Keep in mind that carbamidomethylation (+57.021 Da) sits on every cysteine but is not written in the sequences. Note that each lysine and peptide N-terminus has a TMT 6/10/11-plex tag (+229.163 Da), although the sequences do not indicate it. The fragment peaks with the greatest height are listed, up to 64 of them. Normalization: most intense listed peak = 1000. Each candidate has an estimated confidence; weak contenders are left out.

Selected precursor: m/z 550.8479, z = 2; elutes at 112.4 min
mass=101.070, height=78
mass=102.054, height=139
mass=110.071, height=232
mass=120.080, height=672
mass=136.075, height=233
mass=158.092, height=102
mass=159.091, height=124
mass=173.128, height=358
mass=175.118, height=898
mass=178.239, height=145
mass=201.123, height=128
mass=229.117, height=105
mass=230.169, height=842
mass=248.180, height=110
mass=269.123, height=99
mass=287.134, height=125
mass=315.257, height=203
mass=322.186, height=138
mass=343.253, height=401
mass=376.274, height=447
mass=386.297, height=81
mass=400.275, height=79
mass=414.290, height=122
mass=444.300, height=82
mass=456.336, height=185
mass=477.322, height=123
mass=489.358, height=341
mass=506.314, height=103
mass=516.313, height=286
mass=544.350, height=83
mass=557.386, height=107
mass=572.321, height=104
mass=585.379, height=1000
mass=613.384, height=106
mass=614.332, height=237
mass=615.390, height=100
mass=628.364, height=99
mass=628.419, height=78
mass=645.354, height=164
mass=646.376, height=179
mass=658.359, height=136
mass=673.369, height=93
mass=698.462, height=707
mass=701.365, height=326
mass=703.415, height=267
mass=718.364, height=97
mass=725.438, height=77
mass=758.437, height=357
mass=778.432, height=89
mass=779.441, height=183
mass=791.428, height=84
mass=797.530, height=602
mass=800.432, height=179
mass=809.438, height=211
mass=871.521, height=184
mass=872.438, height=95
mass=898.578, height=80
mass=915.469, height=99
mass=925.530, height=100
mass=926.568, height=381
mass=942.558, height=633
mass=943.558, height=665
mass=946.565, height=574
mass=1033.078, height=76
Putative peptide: LLEVIER
Est. probability: 0.45
Alternative assignments: IIEVLER (0.45)
Neutral mass: 1099.681 Da
Fragment annotation (first sequence):
102.054: E immonium
158.092: y1-NH3
175.118: y1
230.169: whole tag
287.134: y2-NH3
315.257: a1
343.253: b1
456.336: b2
516.313: y4
557.386: a3
585.379: b3
645.354: y5
758.437: y6
797.530: b5
898.578: a6
926.568: b6

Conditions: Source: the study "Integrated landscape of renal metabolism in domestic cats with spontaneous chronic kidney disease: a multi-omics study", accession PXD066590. Species: Felis catus. The digesting enzyme was trypsin. The experiment used Orbitrap Fusion Lumos as its mass spectrometer.